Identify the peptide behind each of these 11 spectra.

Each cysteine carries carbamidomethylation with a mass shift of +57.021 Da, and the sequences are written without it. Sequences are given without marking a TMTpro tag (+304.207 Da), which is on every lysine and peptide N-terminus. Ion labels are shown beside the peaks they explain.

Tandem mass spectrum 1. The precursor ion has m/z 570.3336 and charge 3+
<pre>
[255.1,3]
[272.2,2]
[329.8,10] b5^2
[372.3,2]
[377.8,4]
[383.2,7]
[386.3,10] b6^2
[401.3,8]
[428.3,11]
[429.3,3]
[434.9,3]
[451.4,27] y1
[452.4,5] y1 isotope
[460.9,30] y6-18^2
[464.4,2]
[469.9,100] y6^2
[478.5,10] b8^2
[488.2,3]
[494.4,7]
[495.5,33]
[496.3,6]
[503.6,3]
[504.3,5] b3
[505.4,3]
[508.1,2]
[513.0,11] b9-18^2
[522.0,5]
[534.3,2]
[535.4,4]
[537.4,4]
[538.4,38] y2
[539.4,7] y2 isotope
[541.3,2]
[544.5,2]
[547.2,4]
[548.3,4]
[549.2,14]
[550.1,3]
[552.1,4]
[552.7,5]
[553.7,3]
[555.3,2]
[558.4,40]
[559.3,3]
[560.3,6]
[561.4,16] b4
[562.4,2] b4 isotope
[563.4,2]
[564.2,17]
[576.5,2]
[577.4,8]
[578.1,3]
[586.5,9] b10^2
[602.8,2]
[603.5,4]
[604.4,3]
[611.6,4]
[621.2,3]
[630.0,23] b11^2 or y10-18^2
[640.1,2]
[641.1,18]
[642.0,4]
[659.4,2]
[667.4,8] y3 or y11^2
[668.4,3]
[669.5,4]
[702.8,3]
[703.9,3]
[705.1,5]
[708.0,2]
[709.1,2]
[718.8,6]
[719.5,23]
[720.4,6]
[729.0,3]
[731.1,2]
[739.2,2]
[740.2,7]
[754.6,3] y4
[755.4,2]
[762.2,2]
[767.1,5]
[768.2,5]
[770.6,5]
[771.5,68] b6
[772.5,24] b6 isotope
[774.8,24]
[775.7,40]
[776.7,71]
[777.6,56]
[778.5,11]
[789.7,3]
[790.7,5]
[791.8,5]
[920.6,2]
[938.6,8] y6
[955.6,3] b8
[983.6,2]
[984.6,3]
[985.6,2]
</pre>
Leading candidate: AGAGPLPSSESK, probability 99%
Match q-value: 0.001
Stretches of unproven order: A1-A3, P7-S8, S9-E10

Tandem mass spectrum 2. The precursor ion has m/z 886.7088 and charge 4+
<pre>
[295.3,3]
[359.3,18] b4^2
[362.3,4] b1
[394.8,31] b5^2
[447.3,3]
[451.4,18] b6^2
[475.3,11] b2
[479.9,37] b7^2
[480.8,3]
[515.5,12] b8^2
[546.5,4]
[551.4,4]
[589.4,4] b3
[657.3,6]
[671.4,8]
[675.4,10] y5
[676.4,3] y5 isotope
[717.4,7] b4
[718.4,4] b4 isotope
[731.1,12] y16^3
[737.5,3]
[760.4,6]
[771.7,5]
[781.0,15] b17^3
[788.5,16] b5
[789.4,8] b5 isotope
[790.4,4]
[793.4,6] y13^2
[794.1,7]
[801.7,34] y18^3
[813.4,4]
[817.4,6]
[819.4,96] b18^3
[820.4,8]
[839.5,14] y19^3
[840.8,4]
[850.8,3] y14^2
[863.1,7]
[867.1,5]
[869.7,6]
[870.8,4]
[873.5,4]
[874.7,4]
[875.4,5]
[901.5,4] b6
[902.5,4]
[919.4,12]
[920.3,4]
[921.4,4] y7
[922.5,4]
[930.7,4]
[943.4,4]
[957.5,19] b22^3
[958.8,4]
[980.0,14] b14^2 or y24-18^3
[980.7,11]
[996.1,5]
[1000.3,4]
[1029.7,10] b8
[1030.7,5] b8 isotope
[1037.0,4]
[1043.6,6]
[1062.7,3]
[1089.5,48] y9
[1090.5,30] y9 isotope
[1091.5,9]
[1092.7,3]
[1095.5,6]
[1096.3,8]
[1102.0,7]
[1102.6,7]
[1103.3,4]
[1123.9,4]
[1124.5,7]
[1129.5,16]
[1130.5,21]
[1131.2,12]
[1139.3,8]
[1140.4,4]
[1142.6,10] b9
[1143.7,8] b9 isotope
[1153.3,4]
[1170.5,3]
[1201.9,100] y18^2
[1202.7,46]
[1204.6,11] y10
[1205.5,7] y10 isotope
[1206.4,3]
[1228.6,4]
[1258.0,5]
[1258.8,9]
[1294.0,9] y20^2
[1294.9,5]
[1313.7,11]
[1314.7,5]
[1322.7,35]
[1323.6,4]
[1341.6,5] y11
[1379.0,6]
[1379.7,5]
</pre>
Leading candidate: GINQALGALPDKGDLMHDPAMDEELER, probability 99%
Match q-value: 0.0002
Stretches of unproven order: P10-D11, K12-G13, L15-M16, P19-A20, M21-D22, E23-R27

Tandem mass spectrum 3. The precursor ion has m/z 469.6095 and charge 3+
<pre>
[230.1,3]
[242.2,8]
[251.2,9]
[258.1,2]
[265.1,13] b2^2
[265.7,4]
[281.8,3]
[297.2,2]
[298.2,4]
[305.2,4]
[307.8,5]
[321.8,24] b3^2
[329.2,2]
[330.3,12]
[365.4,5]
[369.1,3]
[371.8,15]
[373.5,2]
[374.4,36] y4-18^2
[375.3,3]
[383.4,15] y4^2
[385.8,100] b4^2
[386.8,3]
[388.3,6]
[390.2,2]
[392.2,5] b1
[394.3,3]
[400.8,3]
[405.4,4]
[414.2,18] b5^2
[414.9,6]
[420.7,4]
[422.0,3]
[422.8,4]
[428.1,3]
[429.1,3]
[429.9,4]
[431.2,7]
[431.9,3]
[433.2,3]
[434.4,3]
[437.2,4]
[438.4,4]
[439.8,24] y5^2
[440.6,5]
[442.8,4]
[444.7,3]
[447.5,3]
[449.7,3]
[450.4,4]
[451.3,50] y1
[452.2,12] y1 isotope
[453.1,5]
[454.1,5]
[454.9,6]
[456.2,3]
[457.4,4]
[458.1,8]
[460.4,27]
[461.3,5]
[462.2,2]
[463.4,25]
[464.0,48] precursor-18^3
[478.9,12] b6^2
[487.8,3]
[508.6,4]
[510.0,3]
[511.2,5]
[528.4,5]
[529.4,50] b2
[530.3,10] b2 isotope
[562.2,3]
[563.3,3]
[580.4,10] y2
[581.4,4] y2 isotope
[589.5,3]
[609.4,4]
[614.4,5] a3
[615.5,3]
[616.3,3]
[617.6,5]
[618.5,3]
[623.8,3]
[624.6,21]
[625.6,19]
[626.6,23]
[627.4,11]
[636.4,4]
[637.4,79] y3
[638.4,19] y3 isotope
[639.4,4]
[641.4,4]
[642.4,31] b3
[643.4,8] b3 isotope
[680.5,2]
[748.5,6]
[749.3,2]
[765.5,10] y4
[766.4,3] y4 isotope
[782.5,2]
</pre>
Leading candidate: SHLQGEK, probability 99%
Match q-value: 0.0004
Stretches of unproven order: none

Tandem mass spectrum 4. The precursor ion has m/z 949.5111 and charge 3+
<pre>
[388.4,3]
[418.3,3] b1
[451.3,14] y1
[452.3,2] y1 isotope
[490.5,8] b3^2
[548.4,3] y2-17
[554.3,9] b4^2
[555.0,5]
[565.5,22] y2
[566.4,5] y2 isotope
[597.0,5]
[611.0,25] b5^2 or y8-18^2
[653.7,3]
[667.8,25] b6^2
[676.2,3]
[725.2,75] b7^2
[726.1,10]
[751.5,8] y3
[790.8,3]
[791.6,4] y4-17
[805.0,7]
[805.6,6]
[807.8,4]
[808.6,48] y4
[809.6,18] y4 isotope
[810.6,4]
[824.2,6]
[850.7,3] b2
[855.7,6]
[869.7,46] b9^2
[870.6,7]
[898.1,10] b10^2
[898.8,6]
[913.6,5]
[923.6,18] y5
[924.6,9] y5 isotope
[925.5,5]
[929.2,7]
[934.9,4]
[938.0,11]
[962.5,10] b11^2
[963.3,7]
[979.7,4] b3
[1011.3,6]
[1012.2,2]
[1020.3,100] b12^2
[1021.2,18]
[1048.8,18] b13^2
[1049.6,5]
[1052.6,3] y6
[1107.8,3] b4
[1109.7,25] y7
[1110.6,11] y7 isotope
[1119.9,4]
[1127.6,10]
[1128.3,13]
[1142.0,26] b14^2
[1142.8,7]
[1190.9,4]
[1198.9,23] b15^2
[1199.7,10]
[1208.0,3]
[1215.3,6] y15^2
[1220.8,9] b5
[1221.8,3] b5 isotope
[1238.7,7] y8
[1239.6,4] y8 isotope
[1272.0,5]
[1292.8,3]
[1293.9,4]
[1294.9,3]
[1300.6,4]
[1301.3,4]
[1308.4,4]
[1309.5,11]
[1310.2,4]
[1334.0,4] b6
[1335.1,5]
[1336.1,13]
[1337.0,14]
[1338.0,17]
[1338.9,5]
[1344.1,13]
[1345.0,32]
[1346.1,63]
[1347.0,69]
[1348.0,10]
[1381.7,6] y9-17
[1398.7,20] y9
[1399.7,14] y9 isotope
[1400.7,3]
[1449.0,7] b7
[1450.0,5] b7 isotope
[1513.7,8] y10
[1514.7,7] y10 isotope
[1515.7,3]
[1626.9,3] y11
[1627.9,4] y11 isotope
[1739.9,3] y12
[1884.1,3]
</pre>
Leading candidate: LKEQLLDCEGEDGWNK, probability 99%
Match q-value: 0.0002
Stretches of unproven order: none

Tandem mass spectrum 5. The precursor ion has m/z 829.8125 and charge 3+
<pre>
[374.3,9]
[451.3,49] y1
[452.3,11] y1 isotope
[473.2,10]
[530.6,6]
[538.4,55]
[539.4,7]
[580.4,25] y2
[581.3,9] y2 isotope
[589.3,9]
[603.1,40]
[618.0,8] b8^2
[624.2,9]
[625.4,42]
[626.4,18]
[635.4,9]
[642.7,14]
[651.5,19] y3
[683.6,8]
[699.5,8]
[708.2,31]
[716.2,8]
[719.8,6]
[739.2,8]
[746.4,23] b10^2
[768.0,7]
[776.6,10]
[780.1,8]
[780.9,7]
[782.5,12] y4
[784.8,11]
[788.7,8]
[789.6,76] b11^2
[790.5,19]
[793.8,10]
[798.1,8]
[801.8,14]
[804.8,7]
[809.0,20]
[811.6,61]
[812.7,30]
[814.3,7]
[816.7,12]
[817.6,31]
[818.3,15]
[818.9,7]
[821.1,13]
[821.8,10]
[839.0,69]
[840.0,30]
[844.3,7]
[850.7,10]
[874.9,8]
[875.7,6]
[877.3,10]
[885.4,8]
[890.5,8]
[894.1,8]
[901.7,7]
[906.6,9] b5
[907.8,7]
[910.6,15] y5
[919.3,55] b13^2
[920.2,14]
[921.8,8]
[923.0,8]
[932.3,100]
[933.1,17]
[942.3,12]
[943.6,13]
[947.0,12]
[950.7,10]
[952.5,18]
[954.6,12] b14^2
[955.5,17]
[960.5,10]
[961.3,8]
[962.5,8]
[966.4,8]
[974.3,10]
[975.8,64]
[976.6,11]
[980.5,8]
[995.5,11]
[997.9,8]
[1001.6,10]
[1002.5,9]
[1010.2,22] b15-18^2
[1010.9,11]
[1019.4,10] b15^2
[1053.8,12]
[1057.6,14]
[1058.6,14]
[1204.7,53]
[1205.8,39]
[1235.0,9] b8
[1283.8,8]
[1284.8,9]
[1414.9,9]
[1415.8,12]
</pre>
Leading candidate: VLYLLSQLQQSQMAEK, probability 90%
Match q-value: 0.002
Stretches of unproven order: V1-L5, S6-L8

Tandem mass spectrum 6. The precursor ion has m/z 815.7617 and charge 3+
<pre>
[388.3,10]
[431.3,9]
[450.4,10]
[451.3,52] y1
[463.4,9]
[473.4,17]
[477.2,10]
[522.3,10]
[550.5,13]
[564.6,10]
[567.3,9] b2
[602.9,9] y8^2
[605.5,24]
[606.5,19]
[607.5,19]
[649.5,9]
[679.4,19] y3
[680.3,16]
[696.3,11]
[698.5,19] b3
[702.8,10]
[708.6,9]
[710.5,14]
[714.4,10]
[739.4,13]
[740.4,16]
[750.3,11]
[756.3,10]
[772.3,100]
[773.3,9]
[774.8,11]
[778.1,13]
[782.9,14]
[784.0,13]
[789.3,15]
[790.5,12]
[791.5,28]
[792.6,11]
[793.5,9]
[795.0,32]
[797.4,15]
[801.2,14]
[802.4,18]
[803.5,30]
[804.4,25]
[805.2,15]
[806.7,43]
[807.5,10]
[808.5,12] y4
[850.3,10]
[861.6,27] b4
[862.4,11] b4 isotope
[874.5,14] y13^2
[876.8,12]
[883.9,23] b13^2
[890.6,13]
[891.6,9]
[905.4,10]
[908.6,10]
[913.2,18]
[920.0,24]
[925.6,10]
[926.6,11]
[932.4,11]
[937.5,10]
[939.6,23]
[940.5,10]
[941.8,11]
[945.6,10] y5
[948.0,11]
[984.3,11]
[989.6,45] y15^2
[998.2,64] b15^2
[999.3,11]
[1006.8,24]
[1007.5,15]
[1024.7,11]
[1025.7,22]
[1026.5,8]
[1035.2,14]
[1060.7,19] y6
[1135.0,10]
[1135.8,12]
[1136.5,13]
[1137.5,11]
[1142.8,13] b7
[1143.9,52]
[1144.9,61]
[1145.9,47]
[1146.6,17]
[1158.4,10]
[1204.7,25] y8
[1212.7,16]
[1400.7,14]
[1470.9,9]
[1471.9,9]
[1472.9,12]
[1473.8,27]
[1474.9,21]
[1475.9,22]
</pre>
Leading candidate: YVMYPIAVSGDHENNK, probability 99%
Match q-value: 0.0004
Stretches of unproven order: P5-A7, S9-G10

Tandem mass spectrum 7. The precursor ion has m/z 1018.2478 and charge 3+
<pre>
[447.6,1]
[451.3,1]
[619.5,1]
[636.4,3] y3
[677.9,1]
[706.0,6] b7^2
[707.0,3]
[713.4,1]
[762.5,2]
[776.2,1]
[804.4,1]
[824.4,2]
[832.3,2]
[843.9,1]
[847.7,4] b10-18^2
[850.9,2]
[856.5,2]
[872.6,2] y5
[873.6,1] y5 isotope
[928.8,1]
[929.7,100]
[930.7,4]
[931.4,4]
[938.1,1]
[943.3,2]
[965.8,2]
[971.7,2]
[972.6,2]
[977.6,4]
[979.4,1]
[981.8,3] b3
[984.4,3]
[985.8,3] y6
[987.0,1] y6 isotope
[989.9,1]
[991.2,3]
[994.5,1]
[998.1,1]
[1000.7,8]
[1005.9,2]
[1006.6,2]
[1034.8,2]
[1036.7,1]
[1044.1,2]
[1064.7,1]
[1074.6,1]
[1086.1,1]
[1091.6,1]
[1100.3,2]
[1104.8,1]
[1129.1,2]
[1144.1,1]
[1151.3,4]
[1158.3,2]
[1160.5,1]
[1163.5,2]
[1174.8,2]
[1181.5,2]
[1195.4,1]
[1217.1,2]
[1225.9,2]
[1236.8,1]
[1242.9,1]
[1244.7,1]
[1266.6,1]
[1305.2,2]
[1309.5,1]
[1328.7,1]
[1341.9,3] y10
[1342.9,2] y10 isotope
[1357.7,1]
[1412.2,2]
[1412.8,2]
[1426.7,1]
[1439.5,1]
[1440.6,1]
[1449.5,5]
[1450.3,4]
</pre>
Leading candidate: MKLPQFGISTPGSDLHVNAK, probability 90%
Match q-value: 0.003
Stretches of unproven order: M1-L3, P4-G7, I8-T10, P11-D14, H16-V17, N18-K20

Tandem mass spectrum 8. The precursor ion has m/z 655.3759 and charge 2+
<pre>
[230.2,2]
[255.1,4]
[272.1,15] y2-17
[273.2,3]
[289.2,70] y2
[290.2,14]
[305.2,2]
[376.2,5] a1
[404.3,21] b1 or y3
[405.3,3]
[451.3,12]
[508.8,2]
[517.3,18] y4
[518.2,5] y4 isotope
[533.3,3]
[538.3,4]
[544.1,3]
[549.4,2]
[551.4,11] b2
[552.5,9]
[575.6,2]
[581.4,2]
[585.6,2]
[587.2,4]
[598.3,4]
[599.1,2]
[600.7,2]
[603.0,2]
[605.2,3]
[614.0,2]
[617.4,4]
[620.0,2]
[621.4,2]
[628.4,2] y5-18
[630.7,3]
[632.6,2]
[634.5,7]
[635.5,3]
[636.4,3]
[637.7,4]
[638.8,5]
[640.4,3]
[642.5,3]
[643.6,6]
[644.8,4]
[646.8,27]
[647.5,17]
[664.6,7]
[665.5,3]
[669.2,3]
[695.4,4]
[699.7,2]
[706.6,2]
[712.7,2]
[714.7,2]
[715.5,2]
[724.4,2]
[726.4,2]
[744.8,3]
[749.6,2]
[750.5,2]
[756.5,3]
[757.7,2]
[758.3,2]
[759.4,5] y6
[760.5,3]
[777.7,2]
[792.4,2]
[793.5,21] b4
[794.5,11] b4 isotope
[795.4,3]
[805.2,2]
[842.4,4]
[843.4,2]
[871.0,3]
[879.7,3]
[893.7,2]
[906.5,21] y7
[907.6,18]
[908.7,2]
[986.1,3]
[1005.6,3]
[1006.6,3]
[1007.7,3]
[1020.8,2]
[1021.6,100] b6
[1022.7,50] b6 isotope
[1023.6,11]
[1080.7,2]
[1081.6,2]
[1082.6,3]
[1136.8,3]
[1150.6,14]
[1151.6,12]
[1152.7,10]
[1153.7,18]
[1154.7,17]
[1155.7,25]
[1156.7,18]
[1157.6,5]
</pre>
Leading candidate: VFLEIDNR, probability 95%
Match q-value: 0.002
Stretches of unproven order: L3-E4, I5-D6, N7-R8

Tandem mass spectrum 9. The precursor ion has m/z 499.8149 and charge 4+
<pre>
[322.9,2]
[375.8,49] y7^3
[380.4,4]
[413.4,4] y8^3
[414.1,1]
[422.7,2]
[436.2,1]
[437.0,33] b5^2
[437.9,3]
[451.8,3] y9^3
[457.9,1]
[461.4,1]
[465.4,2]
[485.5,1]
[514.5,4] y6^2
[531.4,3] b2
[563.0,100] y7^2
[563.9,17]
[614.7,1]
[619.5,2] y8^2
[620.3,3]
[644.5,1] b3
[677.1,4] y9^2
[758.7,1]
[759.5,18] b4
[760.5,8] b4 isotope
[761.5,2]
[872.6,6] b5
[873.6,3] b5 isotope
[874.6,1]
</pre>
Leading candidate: LLLDIPLQTPHK, probability 99%
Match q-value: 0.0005
Stretches of unproven order: L1-L2, L7-K12

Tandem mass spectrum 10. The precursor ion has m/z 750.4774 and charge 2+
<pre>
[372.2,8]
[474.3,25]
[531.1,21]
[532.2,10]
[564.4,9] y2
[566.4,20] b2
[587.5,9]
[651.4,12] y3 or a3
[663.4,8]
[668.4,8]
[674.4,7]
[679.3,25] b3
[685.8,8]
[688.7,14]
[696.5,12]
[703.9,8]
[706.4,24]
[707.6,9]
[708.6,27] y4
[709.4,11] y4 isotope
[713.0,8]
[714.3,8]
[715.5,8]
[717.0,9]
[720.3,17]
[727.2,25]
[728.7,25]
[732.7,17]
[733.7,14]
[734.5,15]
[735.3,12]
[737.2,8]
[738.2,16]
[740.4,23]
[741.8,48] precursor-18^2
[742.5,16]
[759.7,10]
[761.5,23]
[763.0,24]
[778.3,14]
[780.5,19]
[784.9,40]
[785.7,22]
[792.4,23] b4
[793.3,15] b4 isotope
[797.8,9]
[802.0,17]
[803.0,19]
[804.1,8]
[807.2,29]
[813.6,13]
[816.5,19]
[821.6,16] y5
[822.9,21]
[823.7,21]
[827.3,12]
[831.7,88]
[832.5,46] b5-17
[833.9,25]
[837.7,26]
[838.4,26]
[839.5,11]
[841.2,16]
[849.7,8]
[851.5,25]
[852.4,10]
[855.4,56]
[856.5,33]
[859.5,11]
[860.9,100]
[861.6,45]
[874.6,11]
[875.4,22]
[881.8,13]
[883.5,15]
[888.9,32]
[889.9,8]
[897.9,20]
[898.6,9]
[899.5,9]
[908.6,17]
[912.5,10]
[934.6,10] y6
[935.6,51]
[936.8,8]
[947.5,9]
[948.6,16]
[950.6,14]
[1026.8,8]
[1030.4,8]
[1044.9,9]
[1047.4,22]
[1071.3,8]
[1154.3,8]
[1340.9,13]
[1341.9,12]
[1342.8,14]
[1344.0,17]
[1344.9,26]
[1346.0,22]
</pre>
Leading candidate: NFILGSLK, probability 90%
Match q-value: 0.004
Stretches of unproven order: N1-F2, G5-S6, L7-K8

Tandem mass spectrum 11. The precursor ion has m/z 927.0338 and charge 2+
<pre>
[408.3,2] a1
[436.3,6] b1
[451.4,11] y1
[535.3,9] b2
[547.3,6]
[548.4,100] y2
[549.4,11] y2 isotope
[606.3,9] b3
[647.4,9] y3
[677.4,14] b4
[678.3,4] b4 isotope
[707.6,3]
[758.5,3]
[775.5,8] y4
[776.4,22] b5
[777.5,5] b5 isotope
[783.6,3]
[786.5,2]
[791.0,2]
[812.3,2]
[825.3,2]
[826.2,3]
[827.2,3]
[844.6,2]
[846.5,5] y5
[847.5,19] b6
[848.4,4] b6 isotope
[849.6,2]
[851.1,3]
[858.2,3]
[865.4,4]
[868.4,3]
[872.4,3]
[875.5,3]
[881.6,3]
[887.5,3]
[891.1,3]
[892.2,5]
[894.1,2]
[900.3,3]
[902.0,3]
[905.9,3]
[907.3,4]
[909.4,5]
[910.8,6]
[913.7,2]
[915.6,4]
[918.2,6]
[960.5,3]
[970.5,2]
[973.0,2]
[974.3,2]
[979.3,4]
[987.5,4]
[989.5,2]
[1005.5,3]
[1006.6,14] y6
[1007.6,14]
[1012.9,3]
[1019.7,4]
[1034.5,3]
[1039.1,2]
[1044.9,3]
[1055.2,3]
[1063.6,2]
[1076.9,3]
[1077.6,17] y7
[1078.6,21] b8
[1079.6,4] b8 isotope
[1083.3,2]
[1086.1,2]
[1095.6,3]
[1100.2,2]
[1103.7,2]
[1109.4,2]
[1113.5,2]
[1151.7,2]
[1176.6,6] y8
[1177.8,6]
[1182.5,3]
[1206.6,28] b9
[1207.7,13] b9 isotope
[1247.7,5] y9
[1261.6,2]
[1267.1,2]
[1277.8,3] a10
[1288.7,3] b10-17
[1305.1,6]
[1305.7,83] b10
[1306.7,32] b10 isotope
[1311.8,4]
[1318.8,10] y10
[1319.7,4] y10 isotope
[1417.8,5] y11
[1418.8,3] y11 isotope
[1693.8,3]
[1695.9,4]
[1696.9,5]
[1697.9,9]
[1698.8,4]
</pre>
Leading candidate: MVAAVACAQVPK, probability 99%
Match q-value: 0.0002
Stretches of unproven order: none

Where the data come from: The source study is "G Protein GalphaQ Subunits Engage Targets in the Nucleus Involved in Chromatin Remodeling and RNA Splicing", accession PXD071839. The biological source of the sample is Homo sapiens. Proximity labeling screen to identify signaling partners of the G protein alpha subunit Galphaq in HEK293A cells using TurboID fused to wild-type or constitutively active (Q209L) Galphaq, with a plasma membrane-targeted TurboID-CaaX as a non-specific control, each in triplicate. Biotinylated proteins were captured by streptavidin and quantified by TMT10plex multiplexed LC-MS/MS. Experimental condition: strain: HEK293A; material: cells; extract: streptavidin pulldown of biotinylated proteins; multiplexed conditions: Galphaq(Q209L)-TurboID, Galphaq(wild type)-TurboID, TurboID-CaaX control. Proteolysis was carried out with trypsin. Instrument and fragmentation method: Orbitrap Fusion, CID. Low-resolution MS/MS; allow 0.5 m/z on fragment masses.